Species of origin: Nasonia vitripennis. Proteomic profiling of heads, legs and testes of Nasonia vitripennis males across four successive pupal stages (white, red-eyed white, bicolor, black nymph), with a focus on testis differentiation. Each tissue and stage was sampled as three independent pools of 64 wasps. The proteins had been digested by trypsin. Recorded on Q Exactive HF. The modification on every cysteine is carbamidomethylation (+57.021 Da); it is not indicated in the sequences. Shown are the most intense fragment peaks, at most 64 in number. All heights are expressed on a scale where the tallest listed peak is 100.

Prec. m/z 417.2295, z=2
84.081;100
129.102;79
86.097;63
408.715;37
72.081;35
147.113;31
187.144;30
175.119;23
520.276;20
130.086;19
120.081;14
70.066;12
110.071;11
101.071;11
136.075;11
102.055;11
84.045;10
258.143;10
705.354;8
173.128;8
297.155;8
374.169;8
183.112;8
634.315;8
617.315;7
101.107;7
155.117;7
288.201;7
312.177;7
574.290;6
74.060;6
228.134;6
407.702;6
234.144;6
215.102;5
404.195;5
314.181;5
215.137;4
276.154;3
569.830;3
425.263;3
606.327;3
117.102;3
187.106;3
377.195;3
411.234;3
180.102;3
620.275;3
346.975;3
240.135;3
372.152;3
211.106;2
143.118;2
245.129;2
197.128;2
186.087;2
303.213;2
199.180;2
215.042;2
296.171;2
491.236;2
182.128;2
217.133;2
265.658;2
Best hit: KANPFEK, 99%
Formula: C38H60N10O11
Precursor mass error: +0.2 ppm
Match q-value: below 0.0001
Observed mass: 832.444 Da
Fragment ions: 70.07 -> immonium P, 84.05 -> immonium E-H2O, 84.08 -> immonium K-NH3, 101.11 -> a1, 102.06 -> immonium E, 120.08 -> immonium F, 129.10 -> y1-H2O, 130.09 -> y1-NH3, 147.11 -> y1, 182.13 -> b2-H2O, 183.11 -> b2-NH3, 258.14 -> y2-H2O, 276.15 -> y2, 296.17 -> b3-H2O, 297.16 -> b3-NH3, 314.18 -> b3, 374.17 -> PFE internal, 408.72 -> precursor-NH3 2+, 411.23 -> b4, 520.28 -> y4, 634.32 -> y5, 705.35 -> y6